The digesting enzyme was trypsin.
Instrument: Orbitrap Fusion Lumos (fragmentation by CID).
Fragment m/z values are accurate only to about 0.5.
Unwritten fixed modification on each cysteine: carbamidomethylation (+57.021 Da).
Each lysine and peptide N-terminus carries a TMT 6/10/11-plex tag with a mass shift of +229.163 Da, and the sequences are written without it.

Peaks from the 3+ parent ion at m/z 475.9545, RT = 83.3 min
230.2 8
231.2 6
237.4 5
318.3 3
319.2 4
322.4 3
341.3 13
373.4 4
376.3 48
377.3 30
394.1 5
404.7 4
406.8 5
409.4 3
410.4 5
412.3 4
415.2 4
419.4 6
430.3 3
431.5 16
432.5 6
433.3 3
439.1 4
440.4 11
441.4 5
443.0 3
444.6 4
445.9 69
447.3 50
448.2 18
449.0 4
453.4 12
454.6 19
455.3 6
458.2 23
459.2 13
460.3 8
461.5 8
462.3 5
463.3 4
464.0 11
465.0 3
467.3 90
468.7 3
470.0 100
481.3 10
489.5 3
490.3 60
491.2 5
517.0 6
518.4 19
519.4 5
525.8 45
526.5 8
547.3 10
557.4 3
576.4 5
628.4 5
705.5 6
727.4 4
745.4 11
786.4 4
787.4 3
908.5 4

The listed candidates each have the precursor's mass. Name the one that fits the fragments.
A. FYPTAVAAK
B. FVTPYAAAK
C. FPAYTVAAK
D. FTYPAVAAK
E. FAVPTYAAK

Candidate E. The matched b and y ions number 6 for A, 6 for B, 7 for C, 6 for D and 11 for E.

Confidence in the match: almost certain
Interpreted peaks:
m/z 470.0: precursor-H2O 3+
m/z 445.9: b6-H2O 2+
m/z 447.3: y2
m/z 376.3: y1
m/z 525.8: b8 2+ or y8 2+
m/z 518.4: y3
m/z 454.6: b6 2+
m/z 431.5: y6-H2O 2+
m/z 341.3: y4 2+
m/z 440.4: y6 2+
m/z 745.4: b5
m/z 547.3: b3
m/z 908.5: b6
m/z 727.4: b5-H2O